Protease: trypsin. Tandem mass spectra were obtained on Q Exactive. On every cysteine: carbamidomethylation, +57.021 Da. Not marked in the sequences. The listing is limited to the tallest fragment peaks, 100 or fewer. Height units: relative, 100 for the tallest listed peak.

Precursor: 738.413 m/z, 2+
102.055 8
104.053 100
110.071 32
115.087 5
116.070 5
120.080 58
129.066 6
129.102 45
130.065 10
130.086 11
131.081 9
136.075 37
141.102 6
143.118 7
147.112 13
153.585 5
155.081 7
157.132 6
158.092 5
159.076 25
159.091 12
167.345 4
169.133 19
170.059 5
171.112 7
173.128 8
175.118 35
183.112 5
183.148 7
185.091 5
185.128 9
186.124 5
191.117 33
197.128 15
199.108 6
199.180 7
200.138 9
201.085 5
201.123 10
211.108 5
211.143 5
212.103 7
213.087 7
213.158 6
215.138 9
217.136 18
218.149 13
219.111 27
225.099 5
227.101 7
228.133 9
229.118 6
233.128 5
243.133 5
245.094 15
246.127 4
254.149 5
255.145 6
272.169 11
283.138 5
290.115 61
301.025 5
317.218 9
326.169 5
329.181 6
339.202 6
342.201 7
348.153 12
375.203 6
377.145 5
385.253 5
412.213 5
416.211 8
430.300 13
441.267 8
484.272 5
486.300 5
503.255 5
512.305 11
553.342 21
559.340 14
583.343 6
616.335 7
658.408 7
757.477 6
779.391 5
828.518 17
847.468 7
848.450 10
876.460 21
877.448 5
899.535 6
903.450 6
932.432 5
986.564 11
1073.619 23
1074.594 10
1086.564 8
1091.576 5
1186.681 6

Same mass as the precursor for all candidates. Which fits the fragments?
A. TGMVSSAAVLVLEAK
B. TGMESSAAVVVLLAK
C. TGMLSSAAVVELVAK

Answer C: TGMLSSAAVVELVAK. Count of matched b and y ions: 6 for A, 5 for B and 12 for C.

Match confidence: fairly confident
Fragment matches:
102.055  imm E
104.053  imm M
129.102  y1-H2O
130.086  y1-NH3
131.081  a2
147.112  y1
159.076  b2
200.138  y2-H2O
201.123  y2-NH3
218.149  y2
290.115  b3
317.218  y3
329.181  int SAAV
342.201  int VEL
430.300  y4
441.267  y9-H2O 2+
559.340  y5
658.408  y6
757.477  y7
828.518  y8
1073.619  y11
1186.681  y12